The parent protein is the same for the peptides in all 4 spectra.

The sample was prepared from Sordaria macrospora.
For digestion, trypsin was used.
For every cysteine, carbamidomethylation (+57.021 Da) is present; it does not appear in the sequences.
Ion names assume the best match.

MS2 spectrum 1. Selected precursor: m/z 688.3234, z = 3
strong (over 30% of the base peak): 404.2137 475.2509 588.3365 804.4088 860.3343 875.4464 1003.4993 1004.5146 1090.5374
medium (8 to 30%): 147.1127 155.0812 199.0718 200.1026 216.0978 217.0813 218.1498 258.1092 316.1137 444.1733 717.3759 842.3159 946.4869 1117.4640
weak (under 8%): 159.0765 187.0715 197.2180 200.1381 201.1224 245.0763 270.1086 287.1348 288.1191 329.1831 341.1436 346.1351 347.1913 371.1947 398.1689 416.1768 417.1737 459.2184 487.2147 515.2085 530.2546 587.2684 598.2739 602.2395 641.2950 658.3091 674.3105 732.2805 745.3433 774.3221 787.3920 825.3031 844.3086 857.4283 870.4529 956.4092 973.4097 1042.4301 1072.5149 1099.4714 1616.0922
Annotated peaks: y1 147.1127; y2 218.1498; y3 347.1913; y4 404.2137; y5 475.2509; y6 588.3365; y7 717.3759; y8 804.4088; y9 875.4464; y10 946.4869; y11 1003.4993; y12 1090.5374; b3 200.1026; b5 444.1733; b6 515.2085; b7 602.2395; b10 860.3343; b13 1117.4640; y2-H2O 200.1381; y2-NH3 201.1224; y3-H2O 329.1831; y9-H2O 857.4283; y12-H2O 1072.5149; b13-H2O 1099.4714; a5 416.1768; a6 487.2147; int AS 159.0765; int AN(+0.98) 187.0715; int SE-H2O 199.0718; int SGA 216.0978; int SE 217.0813; int N(+0.98)E 245.0763; int AAN(+0.98) 258.1092; int EAS-H2O 270.1086; int SGAA 287.1348; int EAS 288.1191; int AN(+0.98)E 316.1137; int SSGN 346.1351; int ELAG 371.1947
First choice: GAAN(+0.98)EASSGNLSGAASELAGEAK (confidence 95%)

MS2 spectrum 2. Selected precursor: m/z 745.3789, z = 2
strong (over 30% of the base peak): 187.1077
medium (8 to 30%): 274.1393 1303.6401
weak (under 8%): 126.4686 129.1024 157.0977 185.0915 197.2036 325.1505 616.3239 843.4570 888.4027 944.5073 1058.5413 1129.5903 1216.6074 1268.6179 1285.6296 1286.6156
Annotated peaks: y2 187.1077; y3 274.1393; b6 616.3239; b8 843.4570; b9 944.5073; b10 1058.5413; b11 1129.5903; b12 1216.6074; b13 1303.6401; b13-H2O 1285.6296; b13-NH3 1286.6156; int SP-CO 157.0977; int SP 185.0915
First choice: LKDTASNLTNASSPA (confidence 99%)

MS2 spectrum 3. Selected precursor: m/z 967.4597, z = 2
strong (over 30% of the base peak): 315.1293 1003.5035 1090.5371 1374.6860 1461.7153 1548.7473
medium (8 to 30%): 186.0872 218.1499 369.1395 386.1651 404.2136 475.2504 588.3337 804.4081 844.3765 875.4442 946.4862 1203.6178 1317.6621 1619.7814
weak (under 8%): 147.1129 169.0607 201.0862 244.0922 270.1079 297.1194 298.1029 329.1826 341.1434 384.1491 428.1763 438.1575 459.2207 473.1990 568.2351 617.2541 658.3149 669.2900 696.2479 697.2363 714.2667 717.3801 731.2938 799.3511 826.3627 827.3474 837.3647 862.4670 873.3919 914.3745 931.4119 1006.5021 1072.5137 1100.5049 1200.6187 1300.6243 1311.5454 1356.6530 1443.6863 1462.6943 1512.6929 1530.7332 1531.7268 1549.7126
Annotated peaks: y1 147.1129; y2 218.1499; y4 404.2136; y5 475.2504; y6 588.3337; y7 717.3801; y8 804.4081; y9 875.4442; y10 946.4862; y11 1003.5035; y12 1090.5371; y13 1203.6178; y14 1317.6621; y15 1374.6860; y16 1461.7153; y17 1548.7473; y18 1619.7814; b2 186.0872; b3 315.1293; b4 386.1651; b5 473.1990; b7 617.2541; b8 731.2938; b9 844.3765; b10 931.4119; y3-H2O 329.1826; y14-NH3 1300.6243; y17-NH3 1531.7268; b2-NH3 169.0607; b3-H2O 297.1194; b3-NH3 298.1029; b4-NH3 369.1395; b8-NH3 714.2667; b9-H2O 826.3627; b9-NH3 827.3474; b10-NH3 914.3745; b17-H2O 1512.6929; int EA 201.0862; int NE 244.0922
First choice: ANEASSGNLSGAASELAGEAK (confidence 99%)

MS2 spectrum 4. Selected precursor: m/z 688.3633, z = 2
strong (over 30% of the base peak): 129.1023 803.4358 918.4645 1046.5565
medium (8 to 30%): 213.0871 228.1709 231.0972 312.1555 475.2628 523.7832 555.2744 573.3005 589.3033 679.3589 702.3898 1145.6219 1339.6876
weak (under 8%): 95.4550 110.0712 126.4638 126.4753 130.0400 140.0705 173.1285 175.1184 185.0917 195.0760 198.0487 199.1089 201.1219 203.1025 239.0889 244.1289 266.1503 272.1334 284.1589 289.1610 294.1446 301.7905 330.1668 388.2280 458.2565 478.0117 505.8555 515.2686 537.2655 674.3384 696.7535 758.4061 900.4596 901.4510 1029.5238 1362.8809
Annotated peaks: y1 175.1184; y2 289.1610; y3 388.2280; y4 475.2628; y5 589.3033; y6 702.3898; y7 803.4358; y8 918.4645; y9 1046.5565; y9²⁺ 523.7832; y10 1145.6219; b2 231.0972; b3 330.1668; b4 458.2565; b6 674.3384; b8 901.4510; y2-NH3 272.1334; y8-H2O 900.4596; y9-NH3 1029.5238; y9-NH3²⁺ 515.2686; b2-H2O 213.0871; b3-H2O 312.1555; b5-H2O 555.2744; a2 203.1025; prec-H2O²⁺ 679.3589; int TV-CO 173.1285; int TV 201.1219; int VK 228.1709; int KD 244.1289
First choice: ETVKDTLNSVNR (confidence 99%)

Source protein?
LEA domain protein (SMACR_05938, A0A8S8ZK75).

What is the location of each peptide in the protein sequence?
ETVKDTLNSVNR (40-51), LKDTASNLTNASSPA (71-85), GAANEASSGNLSGAASELAGEAK (206-228), ANEASSGNLSGAASELAGEAK (208-228).

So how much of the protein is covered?
16% coverage, from 50 of 304 residues.